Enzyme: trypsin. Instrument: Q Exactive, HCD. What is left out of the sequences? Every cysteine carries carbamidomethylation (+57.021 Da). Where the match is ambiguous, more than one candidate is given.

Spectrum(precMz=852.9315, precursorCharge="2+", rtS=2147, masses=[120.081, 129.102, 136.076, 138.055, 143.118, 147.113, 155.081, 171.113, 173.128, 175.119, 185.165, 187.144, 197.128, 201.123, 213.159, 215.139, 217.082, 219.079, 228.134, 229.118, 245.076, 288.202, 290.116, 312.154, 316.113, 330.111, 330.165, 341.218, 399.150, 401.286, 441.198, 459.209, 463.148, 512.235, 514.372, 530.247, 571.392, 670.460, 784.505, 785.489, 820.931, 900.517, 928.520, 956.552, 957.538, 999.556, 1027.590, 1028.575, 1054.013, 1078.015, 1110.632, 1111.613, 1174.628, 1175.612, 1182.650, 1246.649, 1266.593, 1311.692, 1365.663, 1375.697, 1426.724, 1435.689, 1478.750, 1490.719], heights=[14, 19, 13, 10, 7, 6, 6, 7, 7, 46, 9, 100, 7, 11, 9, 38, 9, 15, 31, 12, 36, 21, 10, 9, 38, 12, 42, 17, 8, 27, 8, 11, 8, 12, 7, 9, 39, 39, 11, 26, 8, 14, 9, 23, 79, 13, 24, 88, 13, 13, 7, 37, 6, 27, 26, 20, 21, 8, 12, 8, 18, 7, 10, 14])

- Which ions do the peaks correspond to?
  175.119 -> y1 +R; 288.202 -> y2 +L; 401.286 -> y3 +L; 514.372 -> y4 +L; 571.392 -> y5 +G; 670.460 -> y6 +V; 785.489 -> y7 +N[+0.9840]; 900.517 -> y8 +D; 957.538 -> y9 +G; 1028.575 -> y10 +A; 1175.612 -> y11 +M[+15.9949]; 1246.649 -> y12 +A; 1375.697 -> y13 +E; 1490.719 -> y14 +D; 215.139 -> b2 +TL; 330.165 -> b3 +D; 459.209 -> b4 +E; 530.247 -> b5 +A; 1111.613 -> y11-CH4SO; 1182.650 -> y12-CH4SO; 1311.692 -> y13-CH4SO; 1426.724 -> y14-CH4SO; 197.128 -> b2-H2O; 312.154 -> b3-H2O; 441.198 -> b4-H2O; 512.235 -> b5-H2O; 187.144 -> a2; 820.931 -> p-CH4SO^2+; 143.118 -> GL-CO internal; 171.113 -> GL internal; 201.123 -> LD-CO internal; 217.082 -> DE-CO internal; 219.079 -> AM[+15.9949] internal; 229.118 -> LD internal; 245.076 -> DE internal; 290.116 -> AM[+15.9949]A internal; 316.113 -> DEA internal; 463.148 -> DEAM[+15.9949] internal

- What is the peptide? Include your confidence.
    TLDEAM[+15.9949]AGDN[+0.9840]VGLLLR (confidence 0.99)

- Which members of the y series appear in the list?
  y1, y2, y3, y4, y5, y6, y7, y8, y9, y10, y11, y12, y13 and y14.

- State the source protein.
  Elongation factor Tu (tuf, B5Y989, Coprothermobacter proteolyticus), residues 276 to 291.